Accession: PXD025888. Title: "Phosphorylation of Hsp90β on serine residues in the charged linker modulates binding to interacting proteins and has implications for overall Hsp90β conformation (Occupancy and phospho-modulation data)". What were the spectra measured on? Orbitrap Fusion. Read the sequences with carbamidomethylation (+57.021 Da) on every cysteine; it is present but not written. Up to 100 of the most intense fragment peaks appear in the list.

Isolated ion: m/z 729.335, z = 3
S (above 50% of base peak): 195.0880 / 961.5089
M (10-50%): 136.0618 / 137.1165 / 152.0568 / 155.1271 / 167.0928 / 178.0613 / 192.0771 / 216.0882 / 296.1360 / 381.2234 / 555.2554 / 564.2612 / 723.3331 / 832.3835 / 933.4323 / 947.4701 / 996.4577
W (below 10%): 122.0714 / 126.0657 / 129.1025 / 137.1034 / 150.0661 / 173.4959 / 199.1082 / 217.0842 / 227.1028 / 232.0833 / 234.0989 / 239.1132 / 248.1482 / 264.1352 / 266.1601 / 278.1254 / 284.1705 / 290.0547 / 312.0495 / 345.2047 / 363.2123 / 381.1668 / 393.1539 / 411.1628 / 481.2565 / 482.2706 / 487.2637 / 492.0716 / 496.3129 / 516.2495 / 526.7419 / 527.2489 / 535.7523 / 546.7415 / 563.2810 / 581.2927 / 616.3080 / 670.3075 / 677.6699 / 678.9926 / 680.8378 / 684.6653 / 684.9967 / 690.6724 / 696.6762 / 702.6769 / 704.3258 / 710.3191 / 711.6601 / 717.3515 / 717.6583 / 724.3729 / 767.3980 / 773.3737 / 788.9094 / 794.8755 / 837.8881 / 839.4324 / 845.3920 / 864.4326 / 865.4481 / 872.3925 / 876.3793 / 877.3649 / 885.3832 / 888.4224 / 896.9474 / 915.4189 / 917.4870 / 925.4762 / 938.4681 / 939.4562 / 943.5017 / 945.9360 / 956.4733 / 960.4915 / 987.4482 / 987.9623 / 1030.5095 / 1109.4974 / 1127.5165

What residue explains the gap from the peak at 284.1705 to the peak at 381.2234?
Between the peaks lies a gap of 97.0529, matching proline (P), for which the residue mass is 97.0528.

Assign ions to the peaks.
155.13 [y1 +K(+8)], 284.17 [y2 +E], 381.22 [y3 +P], 482.27 [y4 +T], 767.40 [y7 +PTS], 961.51 [y9 +PP], 481.26 [y9 2+], 773.37 [y14 2+], 888.42 [y16 2+ +TE], 945.94 [y17 2+ +D], 996.46 [y18 2+ +T], 710.32 [y19 3+ +H], 195.09 [b2 +GH], 296.14 [b3 +T], 411.16 [b4 +D], 137.12 [y1-H2O], 266.16 [y2-H2O], 363.21 [y3-H2O], 943.50 [y9-H2O], 788.91 [y15-H3PO4 2+], 839.43 [y16-H3PO4 2+], 896.95 [y17-H3PO4 2+], 947.47 [y18-H3PO4 2+], 987.45 [y18-H2O 2+], 278.13 [b3-H2O], 393.15 [b4-H2O], 1127.52 [b11-H3PO4], 564.26 [b11-H3PO4 2+], 167.09 [a2], 696.68 [p-H3PO4 3+], 723.33 [p-H2O 3+], 199.11 [PT internal], 217.08 [TD internal], 227.10 [PE internal], 239.11 [HT internal], 581.29 [PPPTST internal], 987.96 [y18-H2O 2+ isotope]

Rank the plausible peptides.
{"GHTDTEGR(+10)PPS(ph)PPPTSTPEK(+8)": 0.99}